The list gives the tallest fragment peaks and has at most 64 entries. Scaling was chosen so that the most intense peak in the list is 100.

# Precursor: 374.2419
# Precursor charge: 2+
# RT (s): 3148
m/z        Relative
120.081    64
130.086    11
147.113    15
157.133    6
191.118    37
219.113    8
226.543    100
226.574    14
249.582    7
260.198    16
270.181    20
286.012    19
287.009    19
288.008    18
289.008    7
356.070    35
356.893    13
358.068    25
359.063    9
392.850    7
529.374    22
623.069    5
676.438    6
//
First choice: AFGVLLK (almost certain)
PTMs: none; Error: +0.2 ppm; Intensity explained: 41%; Backbone bonds with an ion: 4 of 6; Precursor neutral mass: 746.469 Da
Fragment assignments: imm. F 120.081; y1-17 130.086; y1 147.113; a2 191.118; b2 219.113; y2 260.198; int. GVL 270.181; y5 529.374; y6 676.438

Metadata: Taxon: Fomitopsis pinicola. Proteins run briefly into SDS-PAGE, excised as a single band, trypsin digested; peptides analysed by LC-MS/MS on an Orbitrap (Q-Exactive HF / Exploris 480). The protease used was trypsin. Instrument = Orbitrap Exploris 480.